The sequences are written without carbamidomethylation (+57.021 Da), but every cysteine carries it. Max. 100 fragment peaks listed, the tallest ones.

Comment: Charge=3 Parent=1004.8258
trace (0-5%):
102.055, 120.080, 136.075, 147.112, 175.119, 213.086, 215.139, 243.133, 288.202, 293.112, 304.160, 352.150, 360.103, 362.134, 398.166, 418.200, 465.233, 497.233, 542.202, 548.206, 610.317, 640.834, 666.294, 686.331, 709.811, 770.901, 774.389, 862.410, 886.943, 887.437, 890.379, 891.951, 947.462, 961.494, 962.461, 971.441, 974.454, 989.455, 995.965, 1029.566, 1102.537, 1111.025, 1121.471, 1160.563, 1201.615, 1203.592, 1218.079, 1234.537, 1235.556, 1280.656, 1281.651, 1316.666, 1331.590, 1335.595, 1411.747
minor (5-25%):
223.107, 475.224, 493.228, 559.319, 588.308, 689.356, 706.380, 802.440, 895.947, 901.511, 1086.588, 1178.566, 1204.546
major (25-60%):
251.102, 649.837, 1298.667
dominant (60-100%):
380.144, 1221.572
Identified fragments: 175.119 [y1 +R], 304.160 [y2 +E], 418.200 [y3 +N], 475.224 [y4 +G], 588.308 [y5 +I], 689.356 [y6 +T], 802.440 [y7 +I], 901.511 [y8 +V], 1029.566 [y9 +Q], 1086.588 [y10 +G], 1201.615 [y11 +D], 1298.667 [y12 +P], 649.837 [y12^2], 1411.747 [y13 +L], 706.380 [y13^2], 770.901 [y14^2 +E], 895.947 [y16^2 +SY], 362.134 [b3 +[+42.0106]-M[+15.9949]AT], 1280.656 [y12-H2O], 1281.651 [y12-NH3], 640.834 [y12-H2O^2], 886.943 [y16-H2O^2], 887.437 [y16-NH3^2], 1204.546 [b12-H2O], 213.086 [int. PD], 215.139 [int. IT], 223.107 [int. SY-CO], 243.133 [int. LE], 251.102 [int. SY], 293.112 [int. YE], 380.144 [int. SYE], 398.166 [int. PDGQ], 493.228 [int. SYEL], 497.233 [int. PDGQV], 610.317 [int. PDGQVI], 102.055 [imm E], 136.075 [imm Y]
Best candidate: [+42.0106]-M[+15.9949]ATAASSSSLEKSYELPDGQVITIGNER [high, 90%]
Calculated mass: 3011.4394 Da | Explained intensity: 68% | Backbone bonds with an ion: 16 of 27 | Neutral mass: 3011.456 Da

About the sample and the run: The sample derives from Homo sapiens. Sample details: material: cell line; strain: 59M. Peptides were fragmented with HCD.